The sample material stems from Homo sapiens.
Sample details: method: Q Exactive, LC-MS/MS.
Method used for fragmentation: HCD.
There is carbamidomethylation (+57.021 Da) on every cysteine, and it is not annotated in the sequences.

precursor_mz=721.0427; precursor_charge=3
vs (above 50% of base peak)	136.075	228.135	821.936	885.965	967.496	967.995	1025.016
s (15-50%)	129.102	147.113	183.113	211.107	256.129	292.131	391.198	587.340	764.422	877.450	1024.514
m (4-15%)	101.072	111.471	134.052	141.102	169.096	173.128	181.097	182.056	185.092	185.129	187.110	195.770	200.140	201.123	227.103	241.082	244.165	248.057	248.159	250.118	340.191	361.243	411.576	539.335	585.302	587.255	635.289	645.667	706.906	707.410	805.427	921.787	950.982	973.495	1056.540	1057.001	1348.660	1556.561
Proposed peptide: INYQDDAELATRAIPELTK - low, 50%; else INYQDDAELATRALPELTK - low, 50%
These differ only by I and L, which have the same mass.
Neutral mass: 2160.106 Da
Peak labels (first sequence):
m/z 101.07: imm. Q
m/z 129.10: y1-18
m/z 136.08: imm. Y
m/z 147.11: y1
m/z 185.13: int LA
m/z 200.14: a2
m/z 211.11: b2-17
m/z 227.10: int PE
m/z 228.14: b2
m/z 248.16: y2
m/z 292.13: int YQ
m/z 361.24: y3
m/z 391.20: b3
m/z 587.34: y5
m/z 706.91: y13^2
m/z 707.41: y13^2 M+1
m/z 764.42: y14^2
m/z 821.94: y15^2
m/z 877.45: y16-17^2
m/z 885.97: y16^2
m/z 967.50: y17^2
m/z 968.00: y17^2 M+1
m/z 1024.51: y18^2
m/z 1025.02: y18^2 M+1